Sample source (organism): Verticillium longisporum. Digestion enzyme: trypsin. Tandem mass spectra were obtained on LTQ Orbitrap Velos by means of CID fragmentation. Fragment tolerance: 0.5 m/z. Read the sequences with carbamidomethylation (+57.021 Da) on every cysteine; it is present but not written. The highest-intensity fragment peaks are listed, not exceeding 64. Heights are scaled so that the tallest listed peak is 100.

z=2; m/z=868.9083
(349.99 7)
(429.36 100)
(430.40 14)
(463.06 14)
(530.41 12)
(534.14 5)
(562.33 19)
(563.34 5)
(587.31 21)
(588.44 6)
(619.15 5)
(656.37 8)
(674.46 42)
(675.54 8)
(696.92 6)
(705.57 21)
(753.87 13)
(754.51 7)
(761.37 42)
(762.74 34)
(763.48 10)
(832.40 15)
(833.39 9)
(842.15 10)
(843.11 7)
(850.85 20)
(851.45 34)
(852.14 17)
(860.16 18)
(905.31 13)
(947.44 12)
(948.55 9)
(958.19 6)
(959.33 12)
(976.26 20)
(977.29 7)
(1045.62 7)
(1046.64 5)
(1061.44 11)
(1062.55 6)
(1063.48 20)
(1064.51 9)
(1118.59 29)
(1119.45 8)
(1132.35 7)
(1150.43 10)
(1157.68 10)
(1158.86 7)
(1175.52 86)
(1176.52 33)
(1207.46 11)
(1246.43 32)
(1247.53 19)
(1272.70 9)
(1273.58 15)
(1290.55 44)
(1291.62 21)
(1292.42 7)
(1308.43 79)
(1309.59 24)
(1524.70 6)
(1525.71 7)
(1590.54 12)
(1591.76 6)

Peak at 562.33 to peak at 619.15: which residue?
Delta = 56.82; match: glycine (G) (residue mass 57.02).

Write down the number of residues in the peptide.
18 residues.

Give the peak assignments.
y4 at 429.36 | y4 13C at 430.40 | y5 at 530.41 | a5 at 534.14 | b5 at 562.33 | b5 13C at 563.34 | y6 at 587.31 | b6 at 619.15 | y7-H2O at 656.37 | y7 at 674.46 | y7 13C at 675.54 | y15^2 at 705.57 | y16-H2O^2 at 753.87 | y8 at 761.37 | y16^2 at 762.74 | y9 at 832.40 | y9 13C at 833.39 | prec-H2O^2 at 860.16 | b9 at 905.31 | y10 at 947.44 | y10 13C at 948.55 | b10-NH3 at 959.33 | b10 at 976.26 | b10 13C at 977.29 | b11-H2O at 1045.62 | b11-H2O 13C at 1046.64 | y11 at 1061.44 | y11 13C at 1062.55 | b11 at 1063.48 | b11 13C at 1064.51 | y12 at 1118.59 | y12 13C at 1119.45 | b12-H2O at 1132.35 | b12 at 1150.43 | y13 at 1175.52 | y13 13C at 1176.52 | b13 at 1207.46 | y14 at 1246.43 | y14 13C at 1247.53 | b14-H2O at 1290.55 | b14 at 1308.43 | b14 13C at 1309.59 | y16 at 1524.70 | y16 13C at 1525.71 | b17 at 1590.54

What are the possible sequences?
IVDYAGGNDASSGTPNAK [near certain, 99%]

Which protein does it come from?
Crh-like protein (BN1708_003385, A0A0G4LG79), residues 290 to 307; the same sequence is also encoded elsewhere (other genes: 2).

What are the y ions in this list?
y4, y5, y6, y7, y8, y9, y10, y11, y12, y13, y14, y15 and y16.

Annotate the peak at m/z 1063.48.
The peak at m/z 1063.48 is b11: the first 11 residues (IVDYAGGNDAS), charge 1+.

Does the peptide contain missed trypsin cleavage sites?
The peptide contains none.